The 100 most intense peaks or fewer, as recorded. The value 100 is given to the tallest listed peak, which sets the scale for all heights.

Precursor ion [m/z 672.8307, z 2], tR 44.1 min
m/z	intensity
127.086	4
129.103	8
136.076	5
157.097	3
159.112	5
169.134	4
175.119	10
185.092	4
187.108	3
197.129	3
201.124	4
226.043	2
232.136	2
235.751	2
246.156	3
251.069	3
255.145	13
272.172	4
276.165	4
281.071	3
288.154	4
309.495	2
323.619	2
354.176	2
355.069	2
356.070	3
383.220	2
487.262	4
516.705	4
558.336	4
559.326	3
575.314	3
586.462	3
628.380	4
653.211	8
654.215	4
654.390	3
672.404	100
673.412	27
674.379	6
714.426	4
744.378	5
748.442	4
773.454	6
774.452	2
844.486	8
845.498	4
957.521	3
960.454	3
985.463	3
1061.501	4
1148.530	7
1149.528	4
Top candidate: VPSTTDAWSPQR
Estimated confidence: very strong, 98%
Close rivals: none
Modified residues: none
Formula: C58H89N17O20
Calculated mass: 1343.6470 Da
Mass error: -0.1 ppm
Backbone bonds with an ion: 6 of 11
Protein match: Lankamycin synthase (PTSG_07899, F2UGN1)
Residues: 2864-2875
Observed mass: 1343.647 Da
Peak assignments:
y1	175.12
y4	487.26
y6	744.38
y8	960.45
y9	1061.50
y10	1148.53
b2	197.13
a2	169.13
y10 iso1	1149.53

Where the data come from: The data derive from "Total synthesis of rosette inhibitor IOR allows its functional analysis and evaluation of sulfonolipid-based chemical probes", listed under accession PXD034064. Photoaffinity probe (7.5 µM) labelling with UV crosslinking, then click chemistry to biotin-TAMRA. Streptavidin enrichment with on-bead trypsin/Lys-C digestion, or in-gel digestion. Nano-LC on a 50 cm C18 column, DDA on Q Exactive Plus/HF. Digested with trypsin.